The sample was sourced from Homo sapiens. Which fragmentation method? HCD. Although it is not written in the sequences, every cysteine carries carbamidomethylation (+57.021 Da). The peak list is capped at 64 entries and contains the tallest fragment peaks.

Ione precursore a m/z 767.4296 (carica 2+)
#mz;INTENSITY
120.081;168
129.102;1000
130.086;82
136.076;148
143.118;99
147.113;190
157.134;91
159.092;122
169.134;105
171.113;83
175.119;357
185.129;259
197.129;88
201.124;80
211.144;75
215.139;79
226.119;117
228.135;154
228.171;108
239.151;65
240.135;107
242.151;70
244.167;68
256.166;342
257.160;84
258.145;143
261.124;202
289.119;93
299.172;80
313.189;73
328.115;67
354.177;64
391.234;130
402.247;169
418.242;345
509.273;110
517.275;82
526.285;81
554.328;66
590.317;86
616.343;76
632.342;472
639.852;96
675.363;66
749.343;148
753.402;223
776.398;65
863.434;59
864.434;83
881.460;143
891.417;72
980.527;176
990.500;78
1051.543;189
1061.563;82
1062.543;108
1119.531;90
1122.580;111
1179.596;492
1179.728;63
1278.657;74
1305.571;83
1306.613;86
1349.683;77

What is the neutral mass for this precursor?
Multiplying (m/z − 1.00728) by 2 gives a neutral mass of 1532.845 Da.

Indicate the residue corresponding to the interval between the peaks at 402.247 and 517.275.
Gap 115.028: aspartate (D), residue mass 115.027.

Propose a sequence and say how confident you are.
LAAVGAAVQHVDNLR, firm, 99%

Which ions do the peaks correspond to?
175.119,y1
402.247,y3
517.275,y4
616.343,y5
753.402,y6
881.460,y7
980.527,y8
526.285,y9^2+
590.317,y11^2+
639.852,y12^2+
675.363,y13^2+
185.129,b2
256.166,b3
554.328,b7
864.434,y7-NH3
157.134,a2
228.171,a3
228.135,AVG internal
242.151,AAV internal
299.172,AVQ internal

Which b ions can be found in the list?
b2, b3 and b7.